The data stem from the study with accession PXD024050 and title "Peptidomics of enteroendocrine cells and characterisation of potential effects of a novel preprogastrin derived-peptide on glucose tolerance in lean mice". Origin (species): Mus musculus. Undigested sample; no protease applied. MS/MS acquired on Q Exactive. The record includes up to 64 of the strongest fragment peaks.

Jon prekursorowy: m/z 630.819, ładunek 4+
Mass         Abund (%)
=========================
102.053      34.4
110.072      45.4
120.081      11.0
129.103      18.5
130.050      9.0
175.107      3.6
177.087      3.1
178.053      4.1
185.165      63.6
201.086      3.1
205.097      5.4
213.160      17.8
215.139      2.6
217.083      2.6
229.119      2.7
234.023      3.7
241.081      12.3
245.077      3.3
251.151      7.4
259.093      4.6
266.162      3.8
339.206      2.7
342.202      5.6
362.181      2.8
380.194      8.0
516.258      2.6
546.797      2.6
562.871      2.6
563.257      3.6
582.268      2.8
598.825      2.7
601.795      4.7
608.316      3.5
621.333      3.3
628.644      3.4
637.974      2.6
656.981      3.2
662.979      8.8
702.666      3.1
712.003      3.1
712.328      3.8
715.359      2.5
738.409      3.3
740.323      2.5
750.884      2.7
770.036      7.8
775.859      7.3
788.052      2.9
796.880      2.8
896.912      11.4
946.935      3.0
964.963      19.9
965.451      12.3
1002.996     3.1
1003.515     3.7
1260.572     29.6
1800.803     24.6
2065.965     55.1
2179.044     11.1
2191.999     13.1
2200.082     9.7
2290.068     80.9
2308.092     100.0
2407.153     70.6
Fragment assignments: 175.11 (y(2) +GV) | 516.26 (y(5) +HGF) | 621.33 (y(12)^2+) | 1800.80 (y(17)) | 964.96 (y(18)^2+ +K) | 2065.97 (y(19) +H) | 2179.04 (y(20) +L) | 2308.09 (y(21) +E) | 770.04 (y(21)^3+) | 2407.15 (y(22) +V) | 213.16 (b(2) +LV) | 342.20 (b(3) +E) | 1003.00 (b(18)^2+) | 2290.07 (y(21)-H2O) | 1003.52 (b(9)-H2O) | 185.17 (a(2)) | 201.09 (internal-EA) | 205.10 (internal-GF) | 229.12 (internal-VE) | 241.08 (internal-EE-H2O) | 251.15 (internal-LH) | 259.09 (internal-EE) | 266.16 (internal-HK) | 362.18 (internal-ELH-H2O) | 380.19 (internal-ELH) | 110.07 (immonium H) | 120.08 (immonium F)
Candidate peptides:
#1 LVELHKDGEEEARQVAAEHGFGV (90%)
Molecular formula: C109H170N32O37; Share of listed intensity explained: 71%; Bond coverage: 9 of 22; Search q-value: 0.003; Protein: Neuroendocrine convertase 2 (Pcsk2, P21661); Observed mass: 2519.247 Da; Stretches of unproven order: D7-E11, A12-E18, H19-F21, G22-V23